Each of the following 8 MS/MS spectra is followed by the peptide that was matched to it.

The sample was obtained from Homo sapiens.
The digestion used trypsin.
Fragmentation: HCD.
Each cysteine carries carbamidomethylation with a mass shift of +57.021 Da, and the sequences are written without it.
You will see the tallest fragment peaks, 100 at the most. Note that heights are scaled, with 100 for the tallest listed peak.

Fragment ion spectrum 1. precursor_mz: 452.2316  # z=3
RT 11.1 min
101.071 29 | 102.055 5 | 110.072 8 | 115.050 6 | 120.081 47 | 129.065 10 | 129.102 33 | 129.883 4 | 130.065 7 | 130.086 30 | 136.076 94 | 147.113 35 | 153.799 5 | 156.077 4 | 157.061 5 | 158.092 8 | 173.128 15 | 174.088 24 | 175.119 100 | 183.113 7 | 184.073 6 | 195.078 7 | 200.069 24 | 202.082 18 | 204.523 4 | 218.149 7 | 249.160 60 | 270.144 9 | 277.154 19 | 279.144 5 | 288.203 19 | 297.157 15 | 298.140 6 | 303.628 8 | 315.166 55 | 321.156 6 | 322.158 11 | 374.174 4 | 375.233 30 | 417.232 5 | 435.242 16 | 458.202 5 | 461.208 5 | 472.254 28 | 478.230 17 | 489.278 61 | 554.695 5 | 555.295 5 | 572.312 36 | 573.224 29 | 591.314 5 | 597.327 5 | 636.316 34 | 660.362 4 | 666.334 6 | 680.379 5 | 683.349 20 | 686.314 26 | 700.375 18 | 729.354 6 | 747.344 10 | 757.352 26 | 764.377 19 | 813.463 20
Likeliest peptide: NSLYLQM[+15.9949]NSLR
How sure: confident
Theoretical neutral mass: 1353.6711 Da; Intensity explained: 61%; Precursor neutral mass: 1353.673 Da
Peak assignments: {"101.07": "Q immonium", "136.08": "Y immonium", "158.09": "y1-NH3", "174.09": "a2", "175.12": "y1", "184.07": "b2-H2O", "202.08": "b2", "249.16": "LY-CO internal", "277.15": "LY internal", "288.20": "y2", "297.16": "b3-H2O", "298.14": "b3-NH3", "315.17": "b3", "374.17": "y6-NH3²⁺", "375.23": "y3", "472.25": "y4-NH3", "478.23": "b4", "489.28": "y4", "572.31": "y5-CH4SO", "591.31": "b5", "636.32": "y5", "700.38": "y6-CH4SO", "747.34": "y6-NH3", "764.38": "y6", "813.46": "y7-CH4SO"}

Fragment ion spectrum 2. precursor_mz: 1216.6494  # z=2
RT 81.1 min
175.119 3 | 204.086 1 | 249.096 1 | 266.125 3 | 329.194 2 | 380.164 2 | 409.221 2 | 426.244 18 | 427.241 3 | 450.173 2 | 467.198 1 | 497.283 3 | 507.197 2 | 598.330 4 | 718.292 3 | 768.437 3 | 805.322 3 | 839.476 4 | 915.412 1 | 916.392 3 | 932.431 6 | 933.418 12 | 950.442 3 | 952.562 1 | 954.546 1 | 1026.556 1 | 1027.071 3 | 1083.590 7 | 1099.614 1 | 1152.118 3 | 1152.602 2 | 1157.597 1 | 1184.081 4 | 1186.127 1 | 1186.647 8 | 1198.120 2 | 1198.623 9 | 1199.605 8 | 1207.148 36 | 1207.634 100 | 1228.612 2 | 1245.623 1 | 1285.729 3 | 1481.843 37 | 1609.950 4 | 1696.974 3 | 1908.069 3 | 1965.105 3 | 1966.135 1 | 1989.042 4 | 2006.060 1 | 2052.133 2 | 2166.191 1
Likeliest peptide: QHNSGPNSKPVVSFIAGLTAPPGR picked at isotope +1
How sure: probable
Theoretical neutral mass: 2430.2768 Da; Intensity explained: 88%; Protein: Succinate--CoA ligase [ADP/GDP-forming] subunit alpha, mitochondrial (SUCLG1, P53597); Precursor neutral mass: 2431.284 Da (M+1 peak)
Peak assignments: {"175.12": "y1", "249.10": "b2-NH3", "266.13": "b2", "329.19": "y3", "380.16": "b3", "409.22": "y4-NH3", "426.24": "y4", "450.17": "b4-NH3", "467.20": "b4", "497.28": "y5", "507.20": "b5-NH3", "598.33": "y6", "718.29": "b7-NH3", "768.44": "y8", "805.32": "b8-NH3", "839.48": "y9", "932.43": "b9-H2O", "933.42": "b9-NH3", "950.44": "b9", "952.56": "y10", "954.55": "y19²⁺", "1026.56": "y21²⁺", "1083.59": "y22²⁺", "1099.61": "y11", "1152.12": "y23²⁺", "1186.65": "y12", "1207.15": "parent-H2O²⁺", "1207.63": "parent-NH3²⁺", "1228.61": "b12-NH3", "1245.62": "b12", "1285.73": "y13", "1481.84": "y15", "1609.95": "y16", "1696.97": "y17", "1908.07": "y19", "1965.11": "y20", "1989.04": "b20-NH3", "2006.06": "b20", "2052.13": "y21", "2166.19": "y22"}

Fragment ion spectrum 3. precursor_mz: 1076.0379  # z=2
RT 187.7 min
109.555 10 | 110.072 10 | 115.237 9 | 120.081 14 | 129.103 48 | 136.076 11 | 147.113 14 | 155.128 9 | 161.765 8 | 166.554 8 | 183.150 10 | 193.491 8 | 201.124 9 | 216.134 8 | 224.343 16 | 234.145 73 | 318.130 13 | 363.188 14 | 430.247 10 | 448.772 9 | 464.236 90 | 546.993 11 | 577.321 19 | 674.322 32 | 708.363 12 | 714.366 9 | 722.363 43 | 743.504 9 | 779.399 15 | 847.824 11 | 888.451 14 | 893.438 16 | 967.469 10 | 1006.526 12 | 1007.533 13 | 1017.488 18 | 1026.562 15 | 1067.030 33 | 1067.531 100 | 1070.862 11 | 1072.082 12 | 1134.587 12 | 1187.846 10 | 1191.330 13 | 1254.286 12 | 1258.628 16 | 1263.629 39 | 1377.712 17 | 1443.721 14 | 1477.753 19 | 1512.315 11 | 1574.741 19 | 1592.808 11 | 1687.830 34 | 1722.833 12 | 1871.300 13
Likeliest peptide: KMGLEDTLEQLNAMITESK
How sure: confident
Theoretical neutral mass: 2150.0599 Da; Intensity explained: 71%; Protein: Kinetochore protein NDC80 homolog (NDC80, O14777); Precursor neutral mass: 2150.061 Da
Peak assignments: {"129.10": "y1-H2O", "147.11": "y1", "216.13": "y2-H2O", "234.15": "y2", "318.13": "TES internal", "363.19": "y3", "430.25": "b4", "464.24": "y4", "577.32": "y5", "674.32": "b6", "708.36": "y6", "722.36": "b13²⁺", "779.40": "y7", "888.45": "b8", "893.44": "y8", "1006.53": "y9", "1007.53": "y9 isotope", "1017.49": "b9", "1067.03": "parent-H2O²⁺", "1067.53": "parent-NH3²⁺", "1134.59": "y10", "1258.63": "b11", "1263.63": "y11", "1443.72": "b13", "1477.75": "y13", "1574.74": "b14", "1592.81": "y14", "1687.83": "b15"}

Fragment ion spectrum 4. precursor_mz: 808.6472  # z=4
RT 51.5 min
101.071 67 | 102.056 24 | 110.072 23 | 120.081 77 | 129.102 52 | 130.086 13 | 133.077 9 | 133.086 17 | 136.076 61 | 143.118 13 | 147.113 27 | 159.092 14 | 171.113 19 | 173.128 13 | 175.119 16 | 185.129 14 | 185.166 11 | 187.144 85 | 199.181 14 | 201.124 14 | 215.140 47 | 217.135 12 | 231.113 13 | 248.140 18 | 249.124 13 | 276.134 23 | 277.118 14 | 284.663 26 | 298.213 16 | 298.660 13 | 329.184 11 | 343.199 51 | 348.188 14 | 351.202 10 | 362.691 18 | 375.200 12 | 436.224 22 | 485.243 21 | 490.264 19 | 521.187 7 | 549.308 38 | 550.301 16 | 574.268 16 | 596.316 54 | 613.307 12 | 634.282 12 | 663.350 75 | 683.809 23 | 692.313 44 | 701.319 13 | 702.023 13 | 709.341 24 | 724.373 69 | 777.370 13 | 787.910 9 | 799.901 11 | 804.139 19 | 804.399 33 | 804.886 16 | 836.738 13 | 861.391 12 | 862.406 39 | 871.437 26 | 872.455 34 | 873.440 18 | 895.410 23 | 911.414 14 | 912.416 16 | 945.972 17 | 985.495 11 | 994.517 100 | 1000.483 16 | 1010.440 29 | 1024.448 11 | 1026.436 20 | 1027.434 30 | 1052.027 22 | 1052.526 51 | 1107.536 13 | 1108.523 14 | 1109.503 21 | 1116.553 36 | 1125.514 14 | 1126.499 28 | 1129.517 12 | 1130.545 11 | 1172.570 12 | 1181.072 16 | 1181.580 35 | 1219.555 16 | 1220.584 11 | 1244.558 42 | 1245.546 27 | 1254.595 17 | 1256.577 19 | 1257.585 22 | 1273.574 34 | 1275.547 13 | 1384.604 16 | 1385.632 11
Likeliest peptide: GREGPVQFEEDPFGLDKFLEEAKQHGGSK
How sure: probable
Theoretical neutral mass: 3230.5633 Da; Intensity explained: 48%; Protein: SNW domain-containing protein 1 (SNW1, Q13573); Precursor neutral mass: 3230.560 Da
Peak assignments: {"101.07": "Q immonium", "102.06": "E immonium", "110.07": "H immonium", "120.08": "F immonium", "129.10": "y1-H2O", "130.09": "y1-NH3", "147.11": "y1", "249.12": "b5²⁺", "298.66": "b6²⁺", "329.18": "EAK internal", "348.19": "y4", "362.69": "b7²⁺", "375.20": "VQF internal", "436.22": "b8²⁺", "485.24": "y5", "521.19": "FEED internal", "596.32": "b6", "613.31": "y6", "663.35": "y18³⁺", "724.37": "b7", "804.14": "parent-H2O⁴⁺", "804.40": "parent-NH3⁴⁺", "836.74": "y22³⁺", "871.44": "b8", "872.46": "y16²⁺", "945.97": "y17²⁺", "985.50": "y18-H2O²⁺", "994.52": "y18²⁺", "1000.48": "b9", "1052.03": "y19²⁺", "1052.53": "y10-H2O", "1107.54": "y20-H2O²⁺", "1116.55": "y20²⁺", "1129.52": "b10", "1172.57": "y21-NH3²⁺", "1181.07": "y21²⁺", "1181.58": "y21²⁺ isotope", "1244.56": "b11", "1254.60": "y22²⁺"}

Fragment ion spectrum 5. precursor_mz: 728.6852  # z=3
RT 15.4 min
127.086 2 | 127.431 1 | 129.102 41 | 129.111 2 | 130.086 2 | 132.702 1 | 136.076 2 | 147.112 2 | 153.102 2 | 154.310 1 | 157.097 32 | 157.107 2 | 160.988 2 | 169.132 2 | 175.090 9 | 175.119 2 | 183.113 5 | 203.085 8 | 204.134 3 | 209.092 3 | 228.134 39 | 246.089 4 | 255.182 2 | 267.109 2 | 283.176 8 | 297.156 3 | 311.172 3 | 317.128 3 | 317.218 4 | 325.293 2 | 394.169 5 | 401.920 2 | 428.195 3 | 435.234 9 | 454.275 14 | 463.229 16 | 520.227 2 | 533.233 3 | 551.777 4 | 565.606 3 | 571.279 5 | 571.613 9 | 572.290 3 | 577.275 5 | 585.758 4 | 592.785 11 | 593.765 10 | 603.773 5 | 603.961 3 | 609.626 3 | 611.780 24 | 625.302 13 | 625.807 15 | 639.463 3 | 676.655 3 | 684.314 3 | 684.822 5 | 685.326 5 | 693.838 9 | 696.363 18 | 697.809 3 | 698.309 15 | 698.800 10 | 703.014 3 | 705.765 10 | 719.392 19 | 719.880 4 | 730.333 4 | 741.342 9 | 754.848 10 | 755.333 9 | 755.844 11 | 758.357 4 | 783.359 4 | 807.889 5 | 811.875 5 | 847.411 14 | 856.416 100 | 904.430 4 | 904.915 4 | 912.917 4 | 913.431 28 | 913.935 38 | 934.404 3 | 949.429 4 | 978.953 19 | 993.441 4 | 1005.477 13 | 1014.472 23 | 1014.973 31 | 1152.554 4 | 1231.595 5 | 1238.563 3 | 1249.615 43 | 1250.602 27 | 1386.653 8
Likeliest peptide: GVAMNPVEHPFGGGN[+0.9840]HQHIGK
How sure: confident
Theoretical neutral mass: 2183.0331 Da; Intensity explained: 64%; Protein: Large ribosomal subunit protein uL2 (RPL8, P62917); Precursor neutral mass: 2183.034 Da
Peak assignments: {"129.10": "a2", "130.09": "y1-NH3", "147.11": "y1", "157.10": "b2", "175.09": "AM-CO internal", "203.09": "AM internal", "204.13": "y2", "228.13": "b3", "246.09": "MN internal", "267.11": "EH internal", "311.17": "NPV internal", "317.13": "AMN internal", "317.22": "y3", "454.28": "y4", "463.23": "PVEH internal", "625.30": "y12²⁺", "625.81": "y12²⁺ isotope", "676.66": "y19³⁺", "685.33": "y13-NH3²⁺", "693.84": "y13²⁺", "719.39": "y6", "758.36": "y14²⁺", "807.89": "y15²⁺", "847.41": "y16-H2O²⁺", "856.42": "y16²⁺", "904.43": "y17-H2O²⁺", "904.92": "y17-NH3²⁺", "913.43": "y17²⁺", "913.94": "y17²⁺ isotope", "934.40": "b18²⁺", "978.95": "y18²⁺", "1005.48": "y10", "1014.47": "y19²⁺", "1014.97": "y19²⁺ isotope", "1152.55": "y11", "1249.62": "y12", "1386.65": "y13"}

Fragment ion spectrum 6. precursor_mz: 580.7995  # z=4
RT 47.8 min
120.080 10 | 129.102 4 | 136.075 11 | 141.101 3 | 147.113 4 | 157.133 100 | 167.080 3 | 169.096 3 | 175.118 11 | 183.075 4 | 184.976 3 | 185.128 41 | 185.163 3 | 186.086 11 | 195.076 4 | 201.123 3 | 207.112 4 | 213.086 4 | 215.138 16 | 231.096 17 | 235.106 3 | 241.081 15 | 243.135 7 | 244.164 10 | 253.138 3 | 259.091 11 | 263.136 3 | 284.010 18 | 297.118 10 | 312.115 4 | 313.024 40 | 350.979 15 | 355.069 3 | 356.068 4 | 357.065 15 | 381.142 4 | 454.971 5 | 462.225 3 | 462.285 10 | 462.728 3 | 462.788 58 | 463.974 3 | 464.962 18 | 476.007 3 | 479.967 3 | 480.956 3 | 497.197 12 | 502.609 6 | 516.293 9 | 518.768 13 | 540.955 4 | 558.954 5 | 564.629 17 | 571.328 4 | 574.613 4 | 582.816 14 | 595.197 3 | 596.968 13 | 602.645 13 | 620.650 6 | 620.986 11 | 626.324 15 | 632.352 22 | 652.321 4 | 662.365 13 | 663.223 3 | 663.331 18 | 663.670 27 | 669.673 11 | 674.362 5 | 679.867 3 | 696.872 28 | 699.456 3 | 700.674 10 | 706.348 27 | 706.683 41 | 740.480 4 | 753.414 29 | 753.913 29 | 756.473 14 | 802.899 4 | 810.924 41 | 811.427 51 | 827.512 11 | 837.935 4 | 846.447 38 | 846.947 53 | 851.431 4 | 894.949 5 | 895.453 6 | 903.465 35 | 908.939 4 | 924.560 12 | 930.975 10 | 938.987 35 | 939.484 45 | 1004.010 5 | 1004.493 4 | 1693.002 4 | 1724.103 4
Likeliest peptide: ALEEANADLEVKIRDWYQR picked at isotope +1
How sure: probable
Theoretical neutral mass: 2318.1655 Da; Intensity explained: 50%; Precursor neutral mass: 2319.169 Da (M+1 peak)
Peak assignments: {"136.08": "Y immonium", "157.13": "a2", "175.12": "y1", "185.13": "b2", "462.23": "y6²⁺", "462.73": "y6²⁺ isotope", "502.61": "y11³⁺", "518.77": "y7²⁺", "540.96": "y12³⁺", "564.63": "y13³⁺", "582.82": "y8²⁺", "602.65": "y14³⁺", "626.32": "y15³⁺", "632.35": "y9²⁺", "652.32": "y4", "696.87": "y10²⁺", "753.41": "y11²⁺", "753.91": "y11²⁺ isotope", "810.92": "y12²⁺", "811.43": "y12²⁺ isotope", "837.94": "y13-NH3²⁺", "846.45": "y13²⁺", "846.95": "y13²⁺ isotope", "894.95": "y14-NH3²⁺", "895.45": "y14-NH3²⁺ isotope", "903.47": "y14²⁺", "938.99": "y15²⁺", "939.48": "y15²⁺ isotope"}

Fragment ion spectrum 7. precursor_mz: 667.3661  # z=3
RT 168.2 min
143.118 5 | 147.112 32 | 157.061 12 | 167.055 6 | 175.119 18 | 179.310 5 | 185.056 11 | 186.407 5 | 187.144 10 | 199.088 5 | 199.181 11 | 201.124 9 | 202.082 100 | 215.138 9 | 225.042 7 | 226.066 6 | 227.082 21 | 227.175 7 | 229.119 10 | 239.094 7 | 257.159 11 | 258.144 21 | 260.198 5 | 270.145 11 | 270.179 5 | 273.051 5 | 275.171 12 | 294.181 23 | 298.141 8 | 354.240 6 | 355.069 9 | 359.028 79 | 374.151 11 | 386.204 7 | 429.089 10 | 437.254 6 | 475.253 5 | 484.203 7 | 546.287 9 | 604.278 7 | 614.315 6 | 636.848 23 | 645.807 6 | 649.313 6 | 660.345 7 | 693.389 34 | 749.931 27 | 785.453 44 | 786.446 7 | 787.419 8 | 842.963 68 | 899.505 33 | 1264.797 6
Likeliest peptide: SNIDALLSRLEQIAAEQK picked at isotope +1
How sure: probable
Theoretical neutral mass: 1998.0746 Da; Intensity explained: 60%; Protein: RNA-binding protein Raly (RALY, Q9UKM9); Precursor neutral mass: 1999.076 Da (M+1 peak)
Peak assignments: {"147.11": "y1", "185.06": "b2-NH3", "199.18": "LL-CO internal", "201.12": "LS internal", "202.08": "b2", "227.18": "LL internal", "229.12": "ID internal", "257.16": "y2-H2O", "258.14": "y2-NH3", "275.17": "y2", "298.14": "b3-NH3", "386.20": "y3-H2O", "475.25": "y4", "484.20": "b5-NH3", "546.29": "y5", "614.32": "b6", "636.85": "y11²⁺", "693.39": "y12²⁺", "749.93": "y13²⁺", "785.45": "y14²⁺", "842.96": "y15²⁺", "899.51": "y16²⁺"}

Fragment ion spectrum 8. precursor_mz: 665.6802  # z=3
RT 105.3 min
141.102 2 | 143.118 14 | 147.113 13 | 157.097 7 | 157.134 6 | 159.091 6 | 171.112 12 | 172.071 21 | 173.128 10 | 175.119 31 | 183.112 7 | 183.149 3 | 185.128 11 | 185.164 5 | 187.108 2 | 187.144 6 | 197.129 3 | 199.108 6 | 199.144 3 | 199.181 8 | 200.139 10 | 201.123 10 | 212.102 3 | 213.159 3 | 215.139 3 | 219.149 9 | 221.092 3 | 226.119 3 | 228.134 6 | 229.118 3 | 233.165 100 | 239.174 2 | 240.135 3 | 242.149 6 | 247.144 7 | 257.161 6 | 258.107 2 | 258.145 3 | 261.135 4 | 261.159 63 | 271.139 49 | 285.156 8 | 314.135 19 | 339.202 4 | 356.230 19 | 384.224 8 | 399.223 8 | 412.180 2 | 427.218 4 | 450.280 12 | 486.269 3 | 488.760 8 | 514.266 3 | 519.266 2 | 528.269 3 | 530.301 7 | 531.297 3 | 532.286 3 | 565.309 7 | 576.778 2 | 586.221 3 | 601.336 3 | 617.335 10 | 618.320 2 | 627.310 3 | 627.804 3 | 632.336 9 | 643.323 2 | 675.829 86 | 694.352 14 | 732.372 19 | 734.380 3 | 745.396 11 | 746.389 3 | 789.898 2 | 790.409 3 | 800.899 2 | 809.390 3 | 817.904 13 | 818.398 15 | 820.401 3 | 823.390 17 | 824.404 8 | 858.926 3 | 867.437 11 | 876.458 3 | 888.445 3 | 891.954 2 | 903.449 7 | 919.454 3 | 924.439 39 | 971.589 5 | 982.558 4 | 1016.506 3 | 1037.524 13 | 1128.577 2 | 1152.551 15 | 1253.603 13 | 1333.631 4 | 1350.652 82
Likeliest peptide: LFVGNLPTDITEEDFKR picked at isotope +1
How sure: probable
Theoretical neutral mass: 1993.0157 Da; Intensity explained: 73%; Protein: Paraspeckle component 1 (PSPC1, Q8WXF1); Precursor neutral mass: 1994.019 Da (M+1 peak)
Peak assignments: {"157.10": "VG internal", "171.11": "PT-CO internal", "172.07": "GN internal", "175.12": "y1", "187.14": "IT-CO internal", "197.13": "IT-H2O internal", "199.11": "PT internal", "200.14": "NL-CO internal", "201.12": "DI-CO internal", "215.14": "IT internal", "219.15": "FV-CO internal", "228.13": "NL internal", "229.12": "DI internal", "233.17": "a2", "247.14": "FV internal", "261.16": "b2", "271.14": "VGN internal", "285.16": "GNL internal", "314.14": "PTD internal", "384.22": "VGNL internal", "427.22": "LPTD internal", "450.28": "y3", "514.27": "b5-NH3", "519.27": "y8²⁺", "528.27": "PTDIT internal", "531.30": "b5", "565.31": "y4", "576.78": "y9²⁺", "675.83": "y11²⁺", "694.35": "y5", "732.37": "y12²⁺", "809.39": "y14-NH3²⁺", "817.90": "y14²⁺", "818.40": "y14²⁺ isotope", "823.39": "y6", "858.93": "y15-NH3²⁺", "867.44": "y15²⁺", "924.44": "y7", "1037.52": "y8", "1152.55": "y9", "1253.60": "y10", "1333.63": "y11-NH3", "1350.65": "y11"}